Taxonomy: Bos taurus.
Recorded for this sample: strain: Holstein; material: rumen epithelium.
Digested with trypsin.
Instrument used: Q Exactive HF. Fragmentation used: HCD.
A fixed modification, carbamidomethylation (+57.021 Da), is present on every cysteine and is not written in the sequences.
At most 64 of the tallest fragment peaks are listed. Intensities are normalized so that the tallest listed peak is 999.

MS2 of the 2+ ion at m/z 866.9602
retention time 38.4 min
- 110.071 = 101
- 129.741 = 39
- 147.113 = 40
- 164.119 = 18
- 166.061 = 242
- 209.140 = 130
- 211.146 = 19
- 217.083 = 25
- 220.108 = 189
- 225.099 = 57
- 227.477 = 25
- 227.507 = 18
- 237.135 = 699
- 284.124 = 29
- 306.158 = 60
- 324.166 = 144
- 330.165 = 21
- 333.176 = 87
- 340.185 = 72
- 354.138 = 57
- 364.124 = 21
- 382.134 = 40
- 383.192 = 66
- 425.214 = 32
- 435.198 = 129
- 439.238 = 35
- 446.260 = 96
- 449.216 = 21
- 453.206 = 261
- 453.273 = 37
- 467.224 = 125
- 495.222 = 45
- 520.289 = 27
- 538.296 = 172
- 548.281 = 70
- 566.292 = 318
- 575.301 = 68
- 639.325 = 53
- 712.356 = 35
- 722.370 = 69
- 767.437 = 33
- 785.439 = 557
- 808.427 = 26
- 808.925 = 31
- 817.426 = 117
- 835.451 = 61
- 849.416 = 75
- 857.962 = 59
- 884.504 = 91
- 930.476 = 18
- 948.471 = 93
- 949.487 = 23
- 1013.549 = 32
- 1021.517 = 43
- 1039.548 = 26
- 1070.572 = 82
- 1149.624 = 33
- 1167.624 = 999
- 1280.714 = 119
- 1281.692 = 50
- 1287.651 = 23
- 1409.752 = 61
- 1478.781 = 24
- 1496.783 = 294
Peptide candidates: {"VHSELPGEVPLELGEK": "99%"}
Modifications: none | Molecular formula: C77H125N19O26 | Share of listed intensity explained: 83% | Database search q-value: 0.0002 | Protein match: Involucrin (IVL, A0ABI0P6Q9) | Organism: Bos taurus
Fragment assignments:
- 110.071 = 101 H immonium
- 129.741 = 39 unassigned
- 147.113 = 40 y1
- 164.119 = 18 unassigned
- 166.061 = 242 unassigned
- 209.140 = 130 a2
- 211.146 = 19 int. LP
- 217.083 = 25 int. SE
- 220.108 = 189 unassigned
- 225.099 = 57 int. HS
- 227.477 = 25 unassigned
- 227.507 = 18 unassigned
- 237.135 = 699 b2
- 284.124 = 29 int. PGE
- 306.158 = 60 b3-H2O
- 324.166 = 144 b3
- 330.165 = 21 int. SEL
- 333.176 = 87 y3
- 340.185 = 72 int. ELP
- 354.138 = 57 int. HSE
- 364.124 = 21 unassigned
- 382.134 = 40 unassigned
- 383.192 = 66 int. PGEV
- 425.214 = 32 a4
- 435.198 = 129 b4-H2O
- 439.238 = 35 unassigned
- 446.260 = 96 y4
- 449.216 = 21 unassigned
- 453.206 = 261 b4
- 453.273 = 37 int. PLEL
- 467.224 = 125 int. HSEL
- 495.222 = 45 unassigned
- 520.289 = 27 unassigned
- 538.296 = 172 a5
- 548.281 = 70 b5-H2O
- 566.292 = 318 b5
- 575.301 = 68 y5
- 639.325 = 53 unassigned
- 712.356 = 35 unassigned
- 722.370 = 69 unassigned
- 767.437 = 33 unassigned
- 785.439 = 557 y7
- 808.427 = 26 y15-H2O²⁺
- 808.925 = 31 y15-H2O²⁺ iso1
- 817.426 = 117 y15²⁺
- 835.451 = 61 unassigned
- 849.416 = 75 b8
- 857.962 = 59 unassigned
- 884.504 = 91 y8
- 930.476 = 18 b9-H2O
- 948.471 = 93 b9
- 949.487 = 23 unassigned
- 1013.549 = 32 y9
- 1021.517 = 43 unassigned
- 1039.548 = 26 unassigned
- 1070.572 = 82 y10
- 1149.624 = 33 y11-H2O
- 1167.624 = 999 y11
- 1280.714 = 119 y12
- 1281.692 = 50 unassigned
- 1287.651 = 23 b12
- 1409.752 = 61 y13
- 1478.781 = 24 y14-H2O
- 1496.783 = 294 y14